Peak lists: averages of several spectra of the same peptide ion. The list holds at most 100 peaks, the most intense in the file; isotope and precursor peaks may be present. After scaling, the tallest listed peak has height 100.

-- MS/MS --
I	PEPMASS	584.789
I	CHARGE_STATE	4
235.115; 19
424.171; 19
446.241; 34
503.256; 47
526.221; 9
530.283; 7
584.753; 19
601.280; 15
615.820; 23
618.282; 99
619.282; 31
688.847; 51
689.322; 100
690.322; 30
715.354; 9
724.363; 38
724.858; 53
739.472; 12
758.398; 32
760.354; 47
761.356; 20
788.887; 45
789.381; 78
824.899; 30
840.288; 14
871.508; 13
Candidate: HPNILSFLHSTEAEAADGPAMK (prob. 90%)
Mods: none
Molecular formula: C102H158N28O33S
Matched intensity: 82%
Backbone bonds with an ion: 9 of 21
Ion assignments:
- b2, 235.115
- y4, 446.241
- y5, 503.256
- b9^2, 530.283
- b11-NH3^2, 615.820
- y6, 618.282
- y6 13C, 619.282
- b12^2, 688.847
- y7, 689.322
- y7 13C, 690.322
- b13-H2O^2, 715.354
- b13^2, 724.363
- b13^2 13C, 724.858
- y8, 760.354
- y8 13C, 761.356
- b14^2, 788.887
- b14^2 13C, 789.381

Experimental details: Organism of origin: Zea mays. Note that fragmentation was by CID.